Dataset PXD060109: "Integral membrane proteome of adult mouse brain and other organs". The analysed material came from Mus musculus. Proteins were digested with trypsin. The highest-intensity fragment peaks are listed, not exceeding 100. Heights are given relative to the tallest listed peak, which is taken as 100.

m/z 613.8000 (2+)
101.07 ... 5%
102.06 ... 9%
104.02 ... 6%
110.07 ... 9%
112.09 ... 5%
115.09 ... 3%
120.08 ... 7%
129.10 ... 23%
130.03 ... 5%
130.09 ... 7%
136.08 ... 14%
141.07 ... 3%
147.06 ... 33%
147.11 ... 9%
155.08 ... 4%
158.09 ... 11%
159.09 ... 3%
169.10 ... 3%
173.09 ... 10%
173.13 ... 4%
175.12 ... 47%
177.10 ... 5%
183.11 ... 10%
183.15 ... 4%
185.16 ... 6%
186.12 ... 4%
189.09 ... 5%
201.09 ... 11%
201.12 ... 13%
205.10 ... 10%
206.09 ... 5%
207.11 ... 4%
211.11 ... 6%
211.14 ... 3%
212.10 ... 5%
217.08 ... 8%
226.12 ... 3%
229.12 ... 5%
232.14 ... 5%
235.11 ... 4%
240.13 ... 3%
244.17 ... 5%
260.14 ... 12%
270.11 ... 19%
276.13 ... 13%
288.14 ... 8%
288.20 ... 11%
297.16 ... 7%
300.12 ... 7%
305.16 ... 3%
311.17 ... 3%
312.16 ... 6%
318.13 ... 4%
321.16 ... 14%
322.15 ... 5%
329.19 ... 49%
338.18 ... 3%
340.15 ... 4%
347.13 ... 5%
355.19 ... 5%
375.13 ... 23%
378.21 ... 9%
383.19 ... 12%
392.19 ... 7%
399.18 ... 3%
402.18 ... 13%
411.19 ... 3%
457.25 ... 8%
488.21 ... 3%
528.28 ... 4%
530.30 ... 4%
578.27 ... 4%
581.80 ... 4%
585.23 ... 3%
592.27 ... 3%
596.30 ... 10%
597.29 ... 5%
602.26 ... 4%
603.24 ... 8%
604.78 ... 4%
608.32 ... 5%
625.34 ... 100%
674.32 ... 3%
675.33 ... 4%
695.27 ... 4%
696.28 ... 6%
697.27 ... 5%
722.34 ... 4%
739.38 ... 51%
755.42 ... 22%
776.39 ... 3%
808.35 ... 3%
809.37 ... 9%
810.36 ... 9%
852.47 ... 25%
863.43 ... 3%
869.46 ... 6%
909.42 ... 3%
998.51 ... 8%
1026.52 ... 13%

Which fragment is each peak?
mz,ion
175.12,y1 +R
232.14,y2 +G
329.19,y3 +P
457.25,y4 +Q
625.34,y6 +PA
739.38,y7 +N
852.47,y8 +L
1026.52,y9 +C[Propionamide]
201.09,b2 +AE
375.13,b3 +C[Propionamide]
602.26,b5 +LN
158.09,y1-NH3
608.32,y6-NH3
173.09,a2
347.13,a3
155.08,internal PG
169.10,internal PA
212.10,internal NP
226.12,internal QP
260.14,internal C[Propionamide]L-CO
288.14,internal C[Propionamide]L
297.16,internal PAQ
402.18,internal C[Propionamide]LN
101.07,immonium Q
102.06,immonium E
112.09,immonium R-NH3

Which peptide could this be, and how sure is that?
AEC[Propionamide]LNPAQPGR [0.90]

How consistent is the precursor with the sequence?
Error in ppm: -1.6 (calculated m/z 613.8010).

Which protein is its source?
Nidogen-1 (Nid1, P10493), residues 1131 to 1141.